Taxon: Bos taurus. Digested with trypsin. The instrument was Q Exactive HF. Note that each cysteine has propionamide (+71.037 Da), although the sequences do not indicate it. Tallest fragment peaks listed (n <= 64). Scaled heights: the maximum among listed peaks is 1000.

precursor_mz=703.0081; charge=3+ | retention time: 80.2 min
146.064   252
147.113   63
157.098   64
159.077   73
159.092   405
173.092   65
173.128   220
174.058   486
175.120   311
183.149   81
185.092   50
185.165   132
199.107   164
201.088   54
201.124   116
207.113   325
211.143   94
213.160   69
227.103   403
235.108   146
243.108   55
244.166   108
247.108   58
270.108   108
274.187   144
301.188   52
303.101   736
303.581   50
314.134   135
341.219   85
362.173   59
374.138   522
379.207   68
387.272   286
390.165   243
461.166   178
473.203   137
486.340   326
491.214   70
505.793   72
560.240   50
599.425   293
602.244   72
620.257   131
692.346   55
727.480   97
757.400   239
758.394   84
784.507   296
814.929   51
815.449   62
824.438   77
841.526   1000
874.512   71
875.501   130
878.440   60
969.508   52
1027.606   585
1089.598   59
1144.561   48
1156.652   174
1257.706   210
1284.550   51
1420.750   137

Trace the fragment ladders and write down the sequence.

Given a precursor m/z of 703.0081 and a charge of 3+, the neutral mass equals 2106.002 Da.

The y series is read from the C-terminus and starts from water plus a proton (19.018):
y1 175.120: +156.102 = R
y2 274.187: +99.067 = V
y3 387.272: +113.085 = L/I
y4 486.340: +99.068 = V
y5 599.425: +113.085 = L/I
y6 727.480: +128.055 = Q
y7 784.507: +57.027 = G
y8 841.526: +57.019 = G
y9 1027.606: +186.080 = W
y10 1156.652: +129.046 = E
y11 1257.706: +101.054 = T
y12 1420.750: +163.044 = Y
Remainder from the last y ion to MH+: 686.26 = a gap of unknown composition

b ions: N-terminus first, starting mass one proton (1.007):
b1 174.058: +173.051 = M with the terminal +42.01
b2 303.101: +129.043 = E
b3 374.138: +71.037 = A
b4 461.166: +87.028 = S

Given the precursor mass, the b ion at 461.166 and the y ion at 1420.750 break bonds that are 226.10 apart: tentatively E + P, order unknown

That gives (+42.01)-MEAS(226.10 Da)YTEWGGQLVLVR; these steps do not settle the rest. Read L as L or I.

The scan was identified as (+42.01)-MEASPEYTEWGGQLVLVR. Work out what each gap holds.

226.10 Da is PE, whose residues add up to 226.095.
Total: 2106.009 Da calculated, 2106.002 Da from the precursor.

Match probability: 0.99
Annotated peaks: y8 (841.526); b2 (303.101); y9 (1027.606); b3 (374.138); b1 (174.058); immonium W (159.092); int(PE) (227.103); y4 (486.340); y1 (175.120); y7 (784.507); y5 (599.425); y3 (387.272); a1 (146.064); int(PEY) (390.165); y11 (1257.706); b4 (461.166); y10 (1156.652); int(PE-CO) (199.107); y2 (274.187); y12 (1420.750); int(SPE) (314.134); int(LV-CO) (185.165); int(PEYTE) (620.257); y6 (727.480); int(QLV) (341.219); int(AS) (159.077); y9-NH3 2+ (505.793); int(PEYT) (491.214); int(LV) (213.160); int(EA-CO) (173.092); int(SP-CO) (157.098); int(GGQ) (243.108); int(EA) (201.088); y14-H2O 2+ (814.929); int(SP) (185.092)